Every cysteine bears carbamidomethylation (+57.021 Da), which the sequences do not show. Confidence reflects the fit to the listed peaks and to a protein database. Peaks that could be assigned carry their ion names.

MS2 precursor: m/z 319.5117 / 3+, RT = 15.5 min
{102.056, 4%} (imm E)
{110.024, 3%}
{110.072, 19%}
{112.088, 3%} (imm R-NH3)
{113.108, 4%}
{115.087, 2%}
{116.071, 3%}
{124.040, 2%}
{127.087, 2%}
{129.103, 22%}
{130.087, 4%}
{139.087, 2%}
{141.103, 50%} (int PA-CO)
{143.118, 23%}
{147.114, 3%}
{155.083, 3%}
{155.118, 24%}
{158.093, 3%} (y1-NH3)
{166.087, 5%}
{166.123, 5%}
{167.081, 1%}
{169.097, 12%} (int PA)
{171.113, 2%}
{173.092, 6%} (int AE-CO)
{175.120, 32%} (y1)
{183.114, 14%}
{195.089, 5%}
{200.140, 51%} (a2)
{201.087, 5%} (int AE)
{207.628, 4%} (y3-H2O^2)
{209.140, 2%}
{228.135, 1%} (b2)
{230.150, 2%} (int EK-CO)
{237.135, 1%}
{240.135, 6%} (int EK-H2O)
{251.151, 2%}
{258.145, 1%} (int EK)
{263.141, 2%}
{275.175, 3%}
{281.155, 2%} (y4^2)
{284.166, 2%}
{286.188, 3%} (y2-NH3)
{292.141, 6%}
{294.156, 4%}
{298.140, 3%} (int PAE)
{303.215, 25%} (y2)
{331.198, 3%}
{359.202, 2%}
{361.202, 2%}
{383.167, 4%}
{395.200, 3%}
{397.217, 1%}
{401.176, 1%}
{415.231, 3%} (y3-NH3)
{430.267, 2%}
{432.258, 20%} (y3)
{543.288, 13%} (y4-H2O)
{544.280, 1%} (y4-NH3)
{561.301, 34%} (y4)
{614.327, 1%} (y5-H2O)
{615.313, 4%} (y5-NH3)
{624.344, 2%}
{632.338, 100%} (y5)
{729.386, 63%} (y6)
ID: NIPAEEKR (0.99)
Modified residues: none; Elemental formula: C40H69N13O14; Precursor mass error: +4.8 ppm; Share of listed intensity explained: 70%; Cleavages seen: 6 of 7; Neutral mass: 955.513 Da

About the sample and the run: Recorded for this sample: organism: Treponema sp. T19; material: cell pellet. Proteolytic enzyme: trypsin. The instrument used was Q Exactive.